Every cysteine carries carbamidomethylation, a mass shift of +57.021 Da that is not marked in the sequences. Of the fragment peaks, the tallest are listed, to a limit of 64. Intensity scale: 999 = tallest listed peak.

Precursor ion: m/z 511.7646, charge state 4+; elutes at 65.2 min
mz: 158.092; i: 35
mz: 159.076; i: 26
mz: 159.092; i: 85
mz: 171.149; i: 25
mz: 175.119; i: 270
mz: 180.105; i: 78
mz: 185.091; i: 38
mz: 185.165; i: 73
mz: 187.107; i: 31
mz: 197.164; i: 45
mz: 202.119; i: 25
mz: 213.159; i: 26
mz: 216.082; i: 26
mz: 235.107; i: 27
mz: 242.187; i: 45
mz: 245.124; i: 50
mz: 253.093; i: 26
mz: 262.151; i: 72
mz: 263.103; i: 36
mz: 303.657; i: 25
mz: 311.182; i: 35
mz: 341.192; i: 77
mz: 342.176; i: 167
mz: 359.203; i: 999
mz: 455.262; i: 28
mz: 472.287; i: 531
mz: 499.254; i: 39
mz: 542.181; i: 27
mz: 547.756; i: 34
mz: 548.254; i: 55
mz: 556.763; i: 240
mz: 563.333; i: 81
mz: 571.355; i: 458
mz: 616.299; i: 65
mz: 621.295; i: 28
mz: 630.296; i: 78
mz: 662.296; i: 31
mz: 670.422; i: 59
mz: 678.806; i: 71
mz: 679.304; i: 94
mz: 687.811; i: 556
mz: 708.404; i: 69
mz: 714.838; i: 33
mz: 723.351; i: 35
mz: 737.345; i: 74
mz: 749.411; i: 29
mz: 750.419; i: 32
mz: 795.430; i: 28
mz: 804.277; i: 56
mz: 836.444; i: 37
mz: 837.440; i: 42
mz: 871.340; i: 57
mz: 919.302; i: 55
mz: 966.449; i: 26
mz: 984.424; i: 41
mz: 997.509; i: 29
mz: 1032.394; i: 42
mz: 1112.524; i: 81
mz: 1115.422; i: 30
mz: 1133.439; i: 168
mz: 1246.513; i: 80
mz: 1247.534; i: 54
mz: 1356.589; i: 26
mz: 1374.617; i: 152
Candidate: KLTLDHSSDDFDVVIPSR - 99%
PTMs: none | Calculated monoisotopic mass: 2043.0273 Da | Precursor error: +1.0 ppm | Matched intensity: 71% | Bonds covered: 12 of 17 | Source protein: Beta sliding clamp (dnaN, A0AAX1K1D9) | Residues: 189-206 | Measured neutral mass: 2043.029 Da | Residues whose order the peaks leave open: K1-L2, T3-H6, S8-D9
Explained peaks:
158.092,y1-NH3
175.119,y1
180.105,y3++
185.091,internal PS
185.165,internal VI-CO
213.159,internal VI
235.107,internal DF-CO
242.187,b2
245.124,y2-NH3
253.093,internal DH
262.151,y2
263.103,internal DF
341.192,y3-H2O
342.176,y3-NH3
359.203,y3
455.262,y4-NH3
472.287,y4
499.254,b9++
547.756,b10-H2O++
548.254,b10-NH3++
556.763,b10++
616.299,y11-H2O++
621.295,b11-H2O++
630.296,b11++
670.422,y6
678.806,b12-H2O++
679.304,b12-NH3++
687.811,b12++
708.404,b6
737.345,b13++
795.430,b7
1112.524,b10
1374.617,b12

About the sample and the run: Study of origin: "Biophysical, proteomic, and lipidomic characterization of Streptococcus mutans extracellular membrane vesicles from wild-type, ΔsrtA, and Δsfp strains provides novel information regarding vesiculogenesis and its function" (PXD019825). This one is from Streptococcus mutans serotype C. Recorded for this sample: material: cytoplasmic membrane; medium: Terleckyj defined medium; genotype: wild type. The proteins were cleaved with trypsin. Acquisition instrument: Q Exactive HF.